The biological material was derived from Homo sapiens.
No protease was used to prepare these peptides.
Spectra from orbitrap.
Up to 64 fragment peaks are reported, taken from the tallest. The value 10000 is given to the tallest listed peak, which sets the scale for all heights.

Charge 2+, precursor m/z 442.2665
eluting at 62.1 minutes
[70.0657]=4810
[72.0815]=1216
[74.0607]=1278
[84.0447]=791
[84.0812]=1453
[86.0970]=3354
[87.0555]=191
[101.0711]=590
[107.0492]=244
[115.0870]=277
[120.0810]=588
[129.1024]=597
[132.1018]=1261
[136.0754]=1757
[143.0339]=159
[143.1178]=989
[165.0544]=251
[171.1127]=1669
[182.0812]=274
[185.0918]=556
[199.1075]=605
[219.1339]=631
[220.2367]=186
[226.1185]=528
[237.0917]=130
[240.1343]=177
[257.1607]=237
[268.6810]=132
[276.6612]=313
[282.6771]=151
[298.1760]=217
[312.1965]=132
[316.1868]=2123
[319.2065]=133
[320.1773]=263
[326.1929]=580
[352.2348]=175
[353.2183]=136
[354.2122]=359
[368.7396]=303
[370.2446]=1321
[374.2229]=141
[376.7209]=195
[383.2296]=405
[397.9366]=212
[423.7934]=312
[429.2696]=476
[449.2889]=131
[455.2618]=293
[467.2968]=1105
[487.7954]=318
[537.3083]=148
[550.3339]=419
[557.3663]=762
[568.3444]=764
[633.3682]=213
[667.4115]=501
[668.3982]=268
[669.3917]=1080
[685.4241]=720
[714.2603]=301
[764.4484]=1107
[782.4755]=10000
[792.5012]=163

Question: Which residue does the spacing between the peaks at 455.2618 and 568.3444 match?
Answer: The distance between the peaks is 113.0826, which fits the residue mass of leucine or isoleucine (L/I), 113.0841.

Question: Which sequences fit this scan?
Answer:
  TPQKLPSL [high, 99%]

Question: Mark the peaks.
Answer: immonium P = 70.0657, a1+ = 74.0607, immonium Q-NH3 = 84.0447, immonium K-NH3 = 84.0812, immonium L/I = 86.0970, immonium Q = 101.0711, y1+ = 132.1018, a2+ = 171.1127, internal PS = 185.0918, b2+ = 199.1075, y2+ = 219.1339, internal PQ = 226.1185, internal QK = 257.1607, y3-H2O+ = 298.1760, y3+ = 316.1868, internal PQK = 354.2122, internal QKL = 370.2446, b7++ = 376.7209, y7-NH3++ = 383.2296, y4+ = 429.2696, b4+ = 455.2618, internal PQKL = 467.2968, b5-H2O+ = 550.3339, y5+ = 557.3663, b5+ = 568.3444, y6-H2O+ = 667.4115, y6-NH3+ = 668.3982, y6+ = 685.4241, y7+ = 782.4755

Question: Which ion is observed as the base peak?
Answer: m/z 782.4755 corresponds to y7+, i.e. the last 7 residues (PQKLPSL), charge 1+.

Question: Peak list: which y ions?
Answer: y1, y2, y3, y4, y5, y6 and y7.